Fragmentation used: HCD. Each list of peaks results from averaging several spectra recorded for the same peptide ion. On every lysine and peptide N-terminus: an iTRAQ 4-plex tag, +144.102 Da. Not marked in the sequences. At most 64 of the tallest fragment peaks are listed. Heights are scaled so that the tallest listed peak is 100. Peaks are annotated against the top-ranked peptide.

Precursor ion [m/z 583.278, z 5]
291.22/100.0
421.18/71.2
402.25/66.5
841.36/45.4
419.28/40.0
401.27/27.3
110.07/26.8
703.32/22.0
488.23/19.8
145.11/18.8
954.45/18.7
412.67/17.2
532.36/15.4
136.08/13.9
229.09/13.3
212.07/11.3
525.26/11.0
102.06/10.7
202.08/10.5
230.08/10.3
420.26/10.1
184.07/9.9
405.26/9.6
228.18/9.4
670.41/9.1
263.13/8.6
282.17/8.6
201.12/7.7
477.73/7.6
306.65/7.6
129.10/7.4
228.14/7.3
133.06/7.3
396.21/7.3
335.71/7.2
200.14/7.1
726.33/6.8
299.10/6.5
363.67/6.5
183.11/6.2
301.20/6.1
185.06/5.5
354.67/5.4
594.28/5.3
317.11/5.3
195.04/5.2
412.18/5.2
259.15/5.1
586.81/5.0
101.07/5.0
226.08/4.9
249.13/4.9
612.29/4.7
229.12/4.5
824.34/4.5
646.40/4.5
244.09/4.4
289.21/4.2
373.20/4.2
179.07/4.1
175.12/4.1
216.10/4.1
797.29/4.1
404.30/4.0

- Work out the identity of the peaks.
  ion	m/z
y1+	291.22
y2+	419.28
y3+	532.36
y4+	646.40
b1+	282.17
b2+	396.21
b3+	525.26
b3++	263.13
b4+	612.29
b4++	306.65
b5+	726.33
b5++	363.67
b6+	841.36
b6++	421.18
b7+	954.45
b7++	477.73
y2-H2O+	401.27
y2-NH3+	402.25
b4-H2O+	594.28
b5-H2O++	354.67
b6-NH3+	824.34
b6-H2O++	412.18
b6-NH3++	412.67
internal SN-H2O	184.07
internal IN-CO	200.14
internal DL-CO	201.12
internal SN	202.08
internal NE-CO	216.10
internal NE-H2O	226.08
internal IN	228.14
internal NN	229.09
internal DL	229.12
internal ND	230.08
internal NE	244.09
internal SND-H2O	299.10
internal SND	317.11
immonium Q	101.07
immonium E	102.06
immonium H	110.07
intact tag	145.11

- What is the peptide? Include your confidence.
  HNESNDLINNNSHDDTTSNNLQK
Estimated probability: 99%